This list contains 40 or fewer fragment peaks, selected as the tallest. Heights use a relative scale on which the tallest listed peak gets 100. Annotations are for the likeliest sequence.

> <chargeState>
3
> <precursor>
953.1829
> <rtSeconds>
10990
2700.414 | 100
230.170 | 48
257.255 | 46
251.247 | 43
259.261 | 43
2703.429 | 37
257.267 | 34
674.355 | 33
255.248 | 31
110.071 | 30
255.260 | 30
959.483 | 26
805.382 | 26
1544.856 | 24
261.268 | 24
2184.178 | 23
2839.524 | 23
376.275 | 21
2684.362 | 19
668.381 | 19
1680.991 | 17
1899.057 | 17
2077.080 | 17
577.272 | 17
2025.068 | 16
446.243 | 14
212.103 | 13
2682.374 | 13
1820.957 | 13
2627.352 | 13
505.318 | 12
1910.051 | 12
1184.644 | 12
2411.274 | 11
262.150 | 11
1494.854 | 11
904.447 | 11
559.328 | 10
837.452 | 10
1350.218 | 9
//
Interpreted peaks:
* 376.28 = y1
* 505.32 = y2
* 668.38 = y3
* 1184.64 = y7
* 1899.06 = y11
* 2184.18 = y14
* 446.24 = b2
* 559.33 = b3
* 674.36 = b4
* 959.48 = b7
* 1544.86 = b10
* 837.45 = b11^2
* 1820.96 = b12
* 2077.08 = b14
* 230.17 = cleaved tag
Rank 1: (tmt)-SEIDLGDIK(tmt)DEFQQLYEK(tmt)
Conf.: 0.99
Calculated monoisotopic mass: 2856.5365 Da
Share of listed intensity explained: 32%
Cleavages seen: 11 of 17
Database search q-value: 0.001
Protein match: Annexin (MGAL_10B044679, A0A8B6DAC4)
Species: Mytilus galloprovincialis
Neutral mass: 2856.527 Da
Residues the ladder does not order: S1-E2, L5-D7, I8-D10

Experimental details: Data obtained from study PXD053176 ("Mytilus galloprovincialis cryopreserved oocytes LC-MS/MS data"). The sample was taken from Mytilus galloprovincialis. The sample: material: oocytes; multiplexed conditions: seawater control, DMSO 1.5 M, ethylene glycol 1.5 M, each cryoprotectant with flash freezing or monitored slow freezing; fraction: 5. Proteins were digested with trypsin. Note that the instrument was LTQ Orbitrap Elite.